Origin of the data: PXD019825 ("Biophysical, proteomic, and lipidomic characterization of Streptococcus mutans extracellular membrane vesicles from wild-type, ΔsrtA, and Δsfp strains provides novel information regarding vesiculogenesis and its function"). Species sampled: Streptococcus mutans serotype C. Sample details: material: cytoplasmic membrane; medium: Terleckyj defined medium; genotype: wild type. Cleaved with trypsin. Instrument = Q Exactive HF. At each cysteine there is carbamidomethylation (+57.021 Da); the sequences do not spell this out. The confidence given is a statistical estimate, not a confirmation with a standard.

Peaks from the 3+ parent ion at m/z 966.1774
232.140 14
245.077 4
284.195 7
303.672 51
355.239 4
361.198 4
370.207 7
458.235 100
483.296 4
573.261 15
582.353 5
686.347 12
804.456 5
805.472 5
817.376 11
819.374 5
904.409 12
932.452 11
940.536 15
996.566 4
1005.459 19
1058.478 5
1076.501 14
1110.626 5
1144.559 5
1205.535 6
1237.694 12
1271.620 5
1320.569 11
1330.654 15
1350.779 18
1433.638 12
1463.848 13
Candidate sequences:
#1 VAIAGAVAMRPSIIILDEATSMLDPEGR (0.99)
Molecular formula: C125H214N34O40S2
Share of listed intensity explained: 72%
Cleavages seen: 18 of 27
Source protein: Energy-coupling factor transporter ATP-binding protein EcfA1 (ecfA1, Q8DRR9)
Position in protein: 150-177
Species: Streptococcus mutans
Residues the ladder does not order: V1-I3, G5-A6, A8-R10, P11-I13, P25-E26, G27-R28
Fragment annotation: 232.140 -> y2, 245.077 -> int(DE), 284.195 -> b3, 355.239 -> b4, 458.235 -> y4, 483.296 -> b6, 573.261 -> y5, 582.353 -> b7, 686.347 -> y6, 817.376 -> y7, 904.409 -> y8, 940.536 -> b10, 1005.459 -> y9, 1058.478 -> y10-H2O, 1076.501 -> y10, 1205.535 -> y11, 1237.694 -> b13, 1320.569 -> y12, 1350.779 -> b14, 1433.638 -> y13, 1463.848 -> b15